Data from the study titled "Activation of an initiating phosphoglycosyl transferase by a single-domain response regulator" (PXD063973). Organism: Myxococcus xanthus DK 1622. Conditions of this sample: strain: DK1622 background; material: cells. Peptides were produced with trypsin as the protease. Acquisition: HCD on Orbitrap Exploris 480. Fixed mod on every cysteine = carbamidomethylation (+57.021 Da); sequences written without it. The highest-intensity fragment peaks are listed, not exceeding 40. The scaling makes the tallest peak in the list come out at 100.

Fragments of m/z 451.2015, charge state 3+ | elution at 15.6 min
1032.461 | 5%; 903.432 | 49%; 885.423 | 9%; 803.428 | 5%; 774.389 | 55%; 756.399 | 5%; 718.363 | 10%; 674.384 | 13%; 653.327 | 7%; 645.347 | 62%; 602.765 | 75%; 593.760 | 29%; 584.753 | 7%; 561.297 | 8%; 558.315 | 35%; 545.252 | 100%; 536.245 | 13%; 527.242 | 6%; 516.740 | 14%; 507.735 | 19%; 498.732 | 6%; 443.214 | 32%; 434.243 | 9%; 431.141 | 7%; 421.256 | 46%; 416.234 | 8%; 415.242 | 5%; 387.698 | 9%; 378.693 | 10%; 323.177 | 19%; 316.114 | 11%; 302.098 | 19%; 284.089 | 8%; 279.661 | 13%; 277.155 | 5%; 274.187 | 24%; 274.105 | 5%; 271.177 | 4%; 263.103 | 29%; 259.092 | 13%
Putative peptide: FDGEEESHFVR
Confidence: high
Modifications: none; Theoretical neutral mass: 1350.5840 Da; Explained intensity: 87%; Bonds covered: 9 of 10; Species: Myxococcus xanthus
Marked peaks:
274.187: y2
421.256: y3
558.315: y4
279.661: y4++
645.347: y5
323.177: y5++
774.389: y6
387.698: y6++
903.432: y7
516.740: y8++
545.252: y9++
602.765: y10++
263.103: b2
378.693: y6-H2O++
885.423: y7-H2O
443.214: y7-H2O++
507.735: y8-H2O++
536.245: y9-H2O++
593.760: y10-H2O++
259.092: int. EE
284.089: int. DGE-H2O
302.098: int. DGE
316.114: int. GEE
431.141: int. DGEE